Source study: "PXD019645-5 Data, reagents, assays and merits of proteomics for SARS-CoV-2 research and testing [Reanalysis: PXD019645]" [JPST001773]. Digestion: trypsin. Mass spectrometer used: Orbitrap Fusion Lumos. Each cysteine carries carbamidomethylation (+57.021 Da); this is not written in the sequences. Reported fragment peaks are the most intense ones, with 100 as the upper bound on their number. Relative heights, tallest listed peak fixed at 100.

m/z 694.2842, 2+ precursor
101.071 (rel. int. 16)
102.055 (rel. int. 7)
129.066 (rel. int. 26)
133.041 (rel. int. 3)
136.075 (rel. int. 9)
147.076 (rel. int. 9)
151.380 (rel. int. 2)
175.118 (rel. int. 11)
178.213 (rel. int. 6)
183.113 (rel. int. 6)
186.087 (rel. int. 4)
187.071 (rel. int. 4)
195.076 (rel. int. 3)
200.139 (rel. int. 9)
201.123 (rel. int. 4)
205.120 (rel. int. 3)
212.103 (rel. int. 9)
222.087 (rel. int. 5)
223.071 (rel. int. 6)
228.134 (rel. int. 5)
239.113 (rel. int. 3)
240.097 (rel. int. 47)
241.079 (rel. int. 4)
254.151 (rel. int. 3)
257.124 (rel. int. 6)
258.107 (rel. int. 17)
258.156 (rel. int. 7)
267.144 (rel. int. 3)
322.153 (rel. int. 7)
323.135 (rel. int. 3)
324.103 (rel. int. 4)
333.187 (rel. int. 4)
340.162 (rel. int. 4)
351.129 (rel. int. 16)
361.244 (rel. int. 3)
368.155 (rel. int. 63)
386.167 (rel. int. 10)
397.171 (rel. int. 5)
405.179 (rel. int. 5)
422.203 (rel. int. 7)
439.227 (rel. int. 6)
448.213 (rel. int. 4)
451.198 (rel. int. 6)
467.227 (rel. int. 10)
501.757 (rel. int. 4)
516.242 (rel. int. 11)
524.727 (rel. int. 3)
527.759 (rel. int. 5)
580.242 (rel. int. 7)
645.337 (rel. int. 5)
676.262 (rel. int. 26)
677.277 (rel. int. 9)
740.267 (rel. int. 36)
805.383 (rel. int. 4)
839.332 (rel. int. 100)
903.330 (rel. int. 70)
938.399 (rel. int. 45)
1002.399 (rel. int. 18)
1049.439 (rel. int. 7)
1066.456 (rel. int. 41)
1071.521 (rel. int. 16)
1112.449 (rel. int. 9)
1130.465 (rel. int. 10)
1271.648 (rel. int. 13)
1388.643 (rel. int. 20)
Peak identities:
ion	m/z
y(6)-CH4SO	839.33
y(6)	903.33
b(3)-H2O	368.16
b(2)-H2O	240.10
y(7)-CH4SO	938.40
y(8)-CH4SO	1066.46
y(5)	740.27
y(7)	1002.40
b(2)	258.11
imm(Q)	101.07
y(1)	175.12
y(4)-CH4SO	516.24
y(8)	1130.47
b(3)	386.17
b(4)-H2O	467.23
imm(Y)	136.08
y(8)-H2O	1112.45
QV-CO internal	200.14
y(2)	322.15
a(1)	102.06
y(2)-CH4SO	258.16
y(4)	580.24
QQ internal	257.12
y(3)	451.20
QV internal	228.13
b(2)-NH3	241.08
YC internal	324.10
imm(C(cam))	133.04
Candidate: EQQVYCEEM[Oxidation]R, probability 0.99
Modified residues: oxidation on M9
Calculated monoisotopic mass: 1386.5544 Da
Share of listed intensity explained: 69%
Backbone bonds with an ion: 8 of 9
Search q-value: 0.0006
Residues whose order the peaks leave open: E1-Q2